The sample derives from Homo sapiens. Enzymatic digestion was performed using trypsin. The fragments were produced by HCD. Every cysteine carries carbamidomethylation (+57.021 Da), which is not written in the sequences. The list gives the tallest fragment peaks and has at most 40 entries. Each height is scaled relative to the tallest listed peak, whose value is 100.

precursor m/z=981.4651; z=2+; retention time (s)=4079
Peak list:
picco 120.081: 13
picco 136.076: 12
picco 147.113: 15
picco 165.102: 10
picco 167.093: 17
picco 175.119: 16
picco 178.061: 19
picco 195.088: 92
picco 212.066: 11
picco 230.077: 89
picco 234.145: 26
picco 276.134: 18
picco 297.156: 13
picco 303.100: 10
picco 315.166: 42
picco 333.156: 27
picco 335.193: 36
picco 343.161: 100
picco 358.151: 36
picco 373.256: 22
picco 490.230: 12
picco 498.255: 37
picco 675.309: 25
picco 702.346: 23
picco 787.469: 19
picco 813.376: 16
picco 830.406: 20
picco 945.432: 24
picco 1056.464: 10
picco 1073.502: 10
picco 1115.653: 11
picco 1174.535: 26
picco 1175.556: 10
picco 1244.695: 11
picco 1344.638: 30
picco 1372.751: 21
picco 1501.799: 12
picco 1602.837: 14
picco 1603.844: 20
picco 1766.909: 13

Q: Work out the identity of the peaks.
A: y_1 at 147.113 | y_2 at 234.145 | y_3 at 335.193 | y_4 at 498.255 | y_6 at 702.346 | y_7 at 830.406 | y_8 at 945.432 | y_10 at 1174.535 | y_12 at 1344.638 | b_2 at 230.077 | b_3 at 343.161 | b_4 at 490.230 | b_6 at 675.309 | y_7-NH3 at 813.376 | y_9-NH3 at 1056.464 | b_2-H2O at 212.066 | a_3 at 315.166 | int(FQ) at 276.134 | int(FQG) at 333.156 | imm F at 120.081 | imm Y at 136.076

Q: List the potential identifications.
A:
1. (carb)-DAIFQGLTQDQGFYTSK, very high, 99%

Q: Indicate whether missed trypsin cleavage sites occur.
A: No missed sites.

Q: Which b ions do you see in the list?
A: b2, b3, b4 and b6.

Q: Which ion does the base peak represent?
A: Ion: b_3. m/z: 343.161. Corresponds to the first 3 residues (DAI), charge 1+.

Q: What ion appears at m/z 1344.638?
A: The signal at m/z 1344.638 corresponds to y_12, namely the last 12 residues (GLTQDQGFYTSK), charge 1+.